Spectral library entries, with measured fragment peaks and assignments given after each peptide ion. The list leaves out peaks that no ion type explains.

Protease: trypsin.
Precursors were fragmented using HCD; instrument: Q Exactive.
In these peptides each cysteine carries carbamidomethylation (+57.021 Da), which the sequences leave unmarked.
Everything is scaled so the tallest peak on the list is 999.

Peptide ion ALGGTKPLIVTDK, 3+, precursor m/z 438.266
- 129.10  999 [y1-H2O]
- 130.09  139 [y1-NH3]
- 147.11  184 [y1]
- 157.13  856 [a2]
- 171.11  14 [internal LG]
- 173.13  25 [internal VT-CO]
- 183.15  102 [internal PL-CO]
- 185.13  141 [b2]
- 185.16  23 [internal IV-CO]
- 198.09  15 [internal GGT-H2O]
- 201.12  14 [internal VT]
- 211.14  227 [internal PL]
- 212.14  142 [internal TK-H2O]
- 213.16  27 [internal IV]
- 216.10  16 [internal GGT]
- 230.15  93 [internal TK]
- 244.13  29 [y2-H2O]
- 262.14  164 [y2]
- 324.23  232 [internal PLI]
- 339.24  13 [internal KPL]
- 345.18  19 [y3-H2O]
- 363.19  221 [y3]
- 423.29  74 [internal PLIV]
- 444.24  27 [y4-H2O]
- 462.26  184 [y4]
- 524.34  22 [internal PLIVT]
- 556.32  22 [y11-NH3^2]
- 564.83  105 [y11^2]
- 575.34  74 [y5]
- 688.42  40 [y6]
- 767.47  45 [y7-H2O]
- 768.46  20 [y7-NH3]
- 785.48  386 [y7]
Chance of being right: 99%

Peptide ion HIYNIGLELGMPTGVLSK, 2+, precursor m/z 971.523
- 129.10  264 [y1-H2O]
- 130.09  101 [y1-NH3]
- 136.08  71 [imm Y]
- 147.11  89 [y1]
- 171.11  40 [internal IG]
- 199.11  60 [internal PT]
- 223.16  999 [a2]
- 234.14  157 [y2]
- 238.12  46 [internal PTG-H2O]
- 251.15  512 [b2]
- 256.13  69 [internal PTG]
- 347.23  156 [y3]
- 355.20  124 [internal PTGV]
- 391.20  41 [internal IYN]
- 396.20  251 [b3-H2O]
- 414.22  93 [b3]
- 446.30  38 [y4]
- 468.28  89 [internal PTGVL]
- 503.32  54 [y5]
- 528.26  170 [b4]
- 555.32  62 [internal PTGVLS]
- 613.35  96 [a5]
- 641.34  177 [b5]
- 698.36  75 [b6]
- 701.42  511 [y7]
- 832.47  50 [y8]
- 889.48  106 [y9]
- 940.48  94 [b8]
- 1002.56  158 [y10]
- 1110.59  92 [b10]
- 1113.59  62 [y11-H2O]
- 1131.62  69 [y11]
- 1213.64  42 [a11]
- 1241.64  123 [b11]
- 1301.71  166 [y13]
- 1528.85  49 [y15]
- 1691.91  123 [y16]
Chance of being right: 99%